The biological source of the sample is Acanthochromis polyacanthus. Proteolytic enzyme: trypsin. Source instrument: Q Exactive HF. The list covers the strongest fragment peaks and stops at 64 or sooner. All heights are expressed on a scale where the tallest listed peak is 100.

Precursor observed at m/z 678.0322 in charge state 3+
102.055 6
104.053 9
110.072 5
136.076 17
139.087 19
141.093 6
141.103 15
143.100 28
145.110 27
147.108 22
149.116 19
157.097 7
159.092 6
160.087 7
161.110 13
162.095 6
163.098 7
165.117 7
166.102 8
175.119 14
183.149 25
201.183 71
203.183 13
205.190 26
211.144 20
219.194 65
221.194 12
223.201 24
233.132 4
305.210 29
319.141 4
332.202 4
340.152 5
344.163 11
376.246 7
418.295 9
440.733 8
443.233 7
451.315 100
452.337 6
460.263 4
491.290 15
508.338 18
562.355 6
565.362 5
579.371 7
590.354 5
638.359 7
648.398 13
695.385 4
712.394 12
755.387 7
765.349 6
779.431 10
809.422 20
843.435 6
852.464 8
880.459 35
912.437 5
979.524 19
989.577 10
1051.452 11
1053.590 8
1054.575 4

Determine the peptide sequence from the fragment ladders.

Precursor m/z 678.0322 at 3+ works out to 2031.075 Da neutral mass.

Reading the y ions from the C-terminus, with water plus a proton (19.018) as the start:
y1 451.315: +432.297 = K(+304.21)
y2 508.338: +57.023 = G
y4 712.394: +204.056 = perhaps C + T, or G + M(+15.99) (order unknown)
y5 843.435: +131.041 = M
The whole peptide (MH+) lies 1188.65 above the last y ion, matching an unresolved gap

b-ion ladder, read starting at the N-terminus, from a single proton (1.007):
b1 491.290: +490.283 = W with the terminal +304.21
b2 638.359: +147.069 = F
b3 695.385: +57.026 = G
b4 809.422: +114.037 = N
b5 880.459: +71.037 = A
b6 979.524: +99.065 = V

From b 979.524, y 843.435 and the neutral mass: 210.13 = perhaps L/I + P (order unknown)

Combined: [+304.2054]-WFGNAV[210.13]M[204.056]GK[+304.2054]. These steps give only the mass of each gap.

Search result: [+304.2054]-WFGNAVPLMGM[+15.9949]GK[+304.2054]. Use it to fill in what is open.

The gap of 210.13 is PL, calculated 210.137.
The gap of 204.056 is GM[+15.9949], calculated 204.057.
Its calculated mass is 2031.090 Da, and the precursor gives 2031.075.

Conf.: 85%
Fragment ions: y1 +K[+304.2054] 451.315, y2 +G 508.338, y4 +GM[+15.9949] 712.394, y5 +M 843.435, b1 +[+304.2054]-W 491.290, b2 +F 638.359, b3 +G 695.385, b4 +N 809.422, b5 +A 880.459, b6 +V 979.524, y4-CH4SO 648.398, y5-CH4SO 779.431, y7-CH4SO 989.577, a5 852.464, internal-FGN 319.141, immonium M 104.053, immonium W 159.092, cleaved tag 305.210